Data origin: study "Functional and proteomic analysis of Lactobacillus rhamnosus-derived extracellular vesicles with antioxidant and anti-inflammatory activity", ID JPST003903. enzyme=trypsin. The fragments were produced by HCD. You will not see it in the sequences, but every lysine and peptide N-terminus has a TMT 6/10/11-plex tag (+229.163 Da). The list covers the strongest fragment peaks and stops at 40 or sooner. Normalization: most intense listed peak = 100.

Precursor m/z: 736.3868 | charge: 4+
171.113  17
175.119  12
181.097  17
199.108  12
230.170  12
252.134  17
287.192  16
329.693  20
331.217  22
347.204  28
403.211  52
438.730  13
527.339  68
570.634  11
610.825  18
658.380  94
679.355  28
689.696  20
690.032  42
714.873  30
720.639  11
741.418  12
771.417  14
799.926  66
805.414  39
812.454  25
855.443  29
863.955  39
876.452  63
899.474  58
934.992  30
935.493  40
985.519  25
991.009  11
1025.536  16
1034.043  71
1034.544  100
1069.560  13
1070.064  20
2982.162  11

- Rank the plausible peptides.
  TPVMM[Oxidation]APTAAQGLAHSQGEKDTAR, high, 99%

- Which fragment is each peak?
  internal GL	171.113
y1	175.119
internal PT-H2O	181.097
internal PT	199.108
whole tag	230.170
b1	331.217
y3	347.204
b3	527.339
y9++	610.825
b4	658.380
y10++	679.355
y18+++	689.696
y18+++ isotope	690.032
y11++	714.873
b5-CH4SO	741.418
y12++	771.417
y13++	799.926
b5	805.414
b6-CH4SO	812.454
y14-NH3++	855.443
y14++	863.955
b6	876.452
y15++	899.474
y16++	934.992
y16++ isotope	935.493
y17++	985.519
y18-NH3++	1025.536
y18++	1034.043
y18++ isotope	1034.544
y19++	1069.560
y19++ isotope	1070.064

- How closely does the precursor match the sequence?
  theoretical_mz=736.3862; error=+0.9 ppm.

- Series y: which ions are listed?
  y1, y3, y9, y10, y11, y12, y13, y14, y15, y16, y17, y18 and y19.